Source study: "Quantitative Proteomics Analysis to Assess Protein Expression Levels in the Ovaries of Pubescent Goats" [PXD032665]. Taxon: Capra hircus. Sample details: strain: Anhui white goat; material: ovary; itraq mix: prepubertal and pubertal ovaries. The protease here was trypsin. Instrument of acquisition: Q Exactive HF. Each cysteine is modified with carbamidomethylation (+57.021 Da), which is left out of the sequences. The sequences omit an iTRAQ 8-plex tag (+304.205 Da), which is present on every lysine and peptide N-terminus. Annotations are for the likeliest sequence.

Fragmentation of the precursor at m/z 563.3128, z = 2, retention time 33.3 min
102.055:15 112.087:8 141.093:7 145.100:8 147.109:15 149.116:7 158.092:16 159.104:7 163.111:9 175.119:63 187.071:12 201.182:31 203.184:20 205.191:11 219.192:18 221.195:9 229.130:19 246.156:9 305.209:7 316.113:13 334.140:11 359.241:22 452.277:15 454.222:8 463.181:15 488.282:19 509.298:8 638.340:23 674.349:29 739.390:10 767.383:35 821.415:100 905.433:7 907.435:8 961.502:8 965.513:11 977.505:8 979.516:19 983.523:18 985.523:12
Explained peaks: 175.119 = y1 | 246.156 = y2 | 359.241 = y3 | 488.282 = y4 | 674.349 = y6 | 452.277 = b1 | 509.298 = b2 | 638.340 = b3 | 767.383 = b4 | 158.092 = y1-NH3 | 229.130 = y2-NH3 | 739.390 = a4 | 316.113 = internal-GEE | 102.055 = immonium E | 112.087 = immonium R-NH3
Sequence: FGEEIAR [very strong, 99%]
PTMs: only the fixed ones
Chemical formula: C43[13C]7H80N13[15N]O15
Monoisotopic mass: 1124.6133 Da
Matched intensity: 44%
Backbone bonds with an ion: 6 of 6
Neutral mass: 1124.611 Da